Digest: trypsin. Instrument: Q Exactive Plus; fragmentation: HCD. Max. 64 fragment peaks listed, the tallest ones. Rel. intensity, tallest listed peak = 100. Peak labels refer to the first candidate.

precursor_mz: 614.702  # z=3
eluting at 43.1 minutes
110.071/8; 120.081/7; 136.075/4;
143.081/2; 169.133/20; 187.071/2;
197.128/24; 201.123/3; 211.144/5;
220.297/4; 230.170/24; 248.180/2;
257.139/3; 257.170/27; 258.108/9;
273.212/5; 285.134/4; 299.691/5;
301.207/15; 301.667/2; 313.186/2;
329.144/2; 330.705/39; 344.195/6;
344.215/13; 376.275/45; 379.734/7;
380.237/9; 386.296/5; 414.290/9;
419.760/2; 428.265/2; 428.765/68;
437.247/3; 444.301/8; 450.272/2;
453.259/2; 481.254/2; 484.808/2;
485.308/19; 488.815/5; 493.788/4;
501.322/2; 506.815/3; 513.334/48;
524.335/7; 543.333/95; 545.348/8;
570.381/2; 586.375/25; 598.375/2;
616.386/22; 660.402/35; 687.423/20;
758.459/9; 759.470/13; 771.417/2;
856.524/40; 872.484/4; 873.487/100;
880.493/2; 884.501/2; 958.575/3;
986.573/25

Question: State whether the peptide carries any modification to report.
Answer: Yes: a TMT 6/10/11-plex tag on the N-terminus and a TMT 6/10/11-plex tag on K13.

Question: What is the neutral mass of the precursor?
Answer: Subtract 1.00728 from the m/z and multiply the result by 3: 1841.084 Da.

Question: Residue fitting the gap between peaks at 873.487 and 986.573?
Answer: The residue mass of leucine or isoleucine (L/I) is 113.084, which matches the gap of 113.086.

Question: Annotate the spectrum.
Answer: 376.275 (y1 +K(+229.16)), 513.334 (y2 +H), 257.170 (y2 2+), 660.402 (y3 +F), 330.705 (y3 2+), 759.470 (y4 +V), 380.237 (y4 2+), 856.524 (y5 +P), 428.765 (y5 2+), 485.308 (y6 2+ +I), 444.301 (b2 +(+229.16)-TI), 545.348 (b3 +T), 616.386 (b4 +A), 687.423 (b5 +A), 758.459 (b6 +A), 873.487 (b7 +D), 986.573 (b8 +I), 598.375 (b4-H2O), 958.575 (a8), 143.081 (int. AA), 169.133 (int. PV-CO), 187.071 (int. AD), 197.128 (int. PV), 211.144 (int. IP), 257.139 (int. FH-CO), 258.108 (int. AAD), 285.134 (int. FH), 329.144 (int. AAAD), 344.195 (int. PVF), 481.254 (int. PVFH), 110.071 (imm. H), 120.081 (imm. F), 230.170 (intact tag)

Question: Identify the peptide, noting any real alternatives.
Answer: (+229.16)-TITAAADIPVFHK(+229.16)
Probability: 0.99